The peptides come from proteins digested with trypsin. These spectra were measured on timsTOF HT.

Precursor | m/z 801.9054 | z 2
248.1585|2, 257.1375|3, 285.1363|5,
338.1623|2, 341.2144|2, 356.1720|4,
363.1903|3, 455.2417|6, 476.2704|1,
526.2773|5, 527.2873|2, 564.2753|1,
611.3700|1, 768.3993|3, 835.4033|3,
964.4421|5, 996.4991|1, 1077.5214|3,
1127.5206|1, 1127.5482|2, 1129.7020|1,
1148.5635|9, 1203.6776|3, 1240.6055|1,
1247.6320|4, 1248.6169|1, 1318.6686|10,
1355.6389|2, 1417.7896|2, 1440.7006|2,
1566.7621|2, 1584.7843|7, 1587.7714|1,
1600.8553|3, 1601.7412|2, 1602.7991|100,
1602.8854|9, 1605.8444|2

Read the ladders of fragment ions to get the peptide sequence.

Precursor (2+) at m/z 801.9054: neutral mass 1601.796 Da.

y series from the C-terminal end, starting value H2O + H+ (19.018):
y2 248.1585: +229.1407 = possibly K + T
y3 363.1903: +115.0318 = D
y4 476.2704: +113.0801 = L/I
y 835.4033: +359.1329 = residues not identified by this step
y 964.4421: +129.0388 = E
y 1077.5214: +113.0793 = L/I
y 1148.5635: +71.0421 = A
y 1247.6320: +99.0685 = V
y 1318.6686: +71.0366 = A
Subtract the last y ion from the whole peptide (MH+): 284.13 = possibly F + H

b ladder, starting at 1.007 for a proton, read from the N-terminus:
b2 285.1363: +284.1290 = possibly F + H
b3 356.1720: +71.0357 = A
b4 455.2417: +99.0697 = V
b5 526.2773: +71.0356 = A
b7 768.3993: +242.1220 = possibly E + L/I, or K + N
b9 996.4991: +228.0998 = possibly D + L/I, or E + V, or M + P, or N + N
b10 1127.5206: +131.0215 = M
b11 1240.6055: +113.0849 = L/I
b12 1355.6389: +115.0334 = D
The gap from the last b ion to the whole peptide (MH+, less water) is 229.15, which corresponds to possibly K + T

So far the sequence reads {284.1290}AVALE{228.0998}MLD{229.1407}, with masses in place of the unread parts. Each L may be isoleucine.

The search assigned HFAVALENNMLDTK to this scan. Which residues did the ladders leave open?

- HF: calculated 284.127, observed 284.1290
- NN: calculated 228.086, observed 228.0998
- TK: calculated 229.143, observed 229.1407
Peptide mass: 1601.787 Da (calculated).

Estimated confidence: 0.99
Labelled peaks: 248.1585: y2, 257.1375: a2, 285.1363: b2, 338.1623: b3-H2O, 356.1720: b3, 363.1903: y3, 455.2417: b4, 476.2704: y4, 526.2773: b5, 564.2753: b10++, 768.3993: b7, 835.4033: y7, 964.4421: y8, 996.4991: b9, 1077.5214: y9, 1127.5206: b10, 1148.5635: y10, 1240.6055: b11, 1247.6320: y11, 1318.6686: y12, 1355.6389: b12, 1602.7991: prec